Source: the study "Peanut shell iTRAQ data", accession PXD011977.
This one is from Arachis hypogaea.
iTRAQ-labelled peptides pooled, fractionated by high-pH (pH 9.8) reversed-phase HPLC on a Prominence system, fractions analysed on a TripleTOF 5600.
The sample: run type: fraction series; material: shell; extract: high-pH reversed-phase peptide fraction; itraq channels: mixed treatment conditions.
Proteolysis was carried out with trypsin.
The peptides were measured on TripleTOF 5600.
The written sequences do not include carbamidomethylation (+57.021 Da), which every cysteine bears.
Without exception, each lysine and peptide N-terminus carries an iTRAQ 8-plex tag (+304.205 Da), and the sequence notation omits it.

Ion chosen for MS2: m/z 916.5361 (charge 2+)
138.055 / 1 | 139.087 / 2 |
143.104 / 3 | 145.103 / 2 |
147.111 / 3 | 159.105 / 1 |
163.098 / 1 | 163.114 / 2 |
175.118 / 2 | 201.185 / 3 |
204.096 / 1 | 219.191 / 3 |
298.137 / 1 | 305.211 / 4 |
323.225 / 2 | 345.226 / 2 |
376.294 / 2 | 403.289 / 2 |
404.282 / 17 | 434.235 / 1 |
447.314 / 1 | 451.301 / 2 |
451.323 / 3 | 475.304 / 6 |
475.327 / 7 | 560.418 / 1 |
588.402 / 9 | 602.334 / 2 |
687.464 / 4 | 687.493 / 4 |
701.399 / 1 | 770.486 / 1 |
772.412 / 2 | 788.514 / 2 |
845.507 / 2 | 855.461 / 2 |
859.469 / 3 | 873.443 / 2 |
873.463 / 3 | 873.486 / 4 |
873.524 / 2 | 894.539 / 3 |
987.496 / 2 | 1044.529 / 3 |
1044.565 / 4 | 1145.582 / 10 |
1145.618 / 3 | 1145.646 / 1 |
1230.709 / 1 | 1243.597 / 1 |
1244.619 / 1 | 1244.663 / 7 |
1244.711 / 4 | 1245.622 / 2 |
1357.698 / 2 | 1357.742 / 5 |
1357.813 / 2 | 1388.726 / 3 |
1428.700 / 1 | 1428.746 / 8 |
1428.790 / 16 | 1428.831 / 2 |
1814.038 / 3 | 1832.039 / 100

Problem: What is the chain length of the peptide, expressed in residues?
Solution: 17 residues.

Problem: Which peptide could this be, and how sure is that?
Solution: VAIVTGGASGIGAEAVR (prob. 99%)

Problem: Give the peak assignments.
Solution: y1 = 175.118 | y3 = 345.226 | y6 = 602.334 | y9 = 859.469 | y12 = 1044.529 | y13 = 1145.582 | y14 = 1244.663 | y15 = 1357.742 | y16 = 1428.790 | b1 = 404.282 | b2 = 475.327 | b3 = 588.402 | b4 = 687.464 | b5 = 788.514 | a3 = 560.418 | whole tag = 305.211